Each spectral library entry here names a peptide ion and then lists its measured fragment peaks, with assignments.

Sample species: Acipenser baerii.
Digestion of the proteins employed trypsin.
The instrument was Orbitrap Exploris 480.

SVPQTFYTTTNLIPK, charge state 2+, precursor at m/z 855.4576
mass=244.165;height=100 [y2] mass=226.124;height=77 mass=1298.698;height=62 [y11] mass=1523.814;height=42 [y13]
mass=1050.581;height=36 [y9] mass=327.165;height=28 [PQT internal] mass=1197.652;height=28 [y10] mass=159.110;height=27 [a2]
mass=1505.792;height=26 [y13-H2O] mass=887.525;height=24 [y8] mass=129.100;height=22 mass=1167.570;height=22
mass=1280.654;height=18 mass=120.082;height=16 [imm. F] mass=1054.487;height=15 mass=1262.642;height=15
mass=147.113;height=15 [y1] mass=1149.552;height=14 mass=177.102;height=13 mass=198.124;height=13
mass=115.086;height=13 mass=1523.803;height=11 mass=474.235;height=11 [PQTF internal] mass=1036.475;height=10
mass=942.451;height=10 mass=637.295;height=10 [PQTFY internal] mass=110.071;height=10 mass=309.156;height=9 [PQT-H2O internal]
mass=609.310;height=8 mass=187.107;height=8 [b2] mass=786.478;height=8 [y7] mass=357.251;height=8 [y3]
mass=456.225;height=8 mass=1167.635;height=8 mass=1408.749;height=7 [y12-H2O] mass=136.076;height=6 [imm. Y]
mass=130.079;height=6 mass=1132.547;height=6 mass=738.346;height=6 [PQTFYT internal] mass=1426.770;height=6 [y12]
mass=720.336;height=6 mass=922.440;height=5 mass=205.098;height=5 mass=531.277;height=5
mass=1018.491;height=5 mass=694.345;height=5 mass=807.415;height=5 mass=924.440;height=5 [b8]
mass=644.363;height=5 mass=175.119;height=5 mass=954.487;height=4 mass=619.283;height=4
mass=823.404;height=4 [b7] mass=1139.562;height=4 mass=185.120;height=4 mass=242.164;height=4
mass=446.240;height=4 mass=1252.632;height=4 mass=430.223;height=4 mass=513.259;height=4 [b5]
mass=676.329;height=4 mass=1460.858;height=4 mass=904.424;height=4 mass=157.092;height=4
Reliability: 99%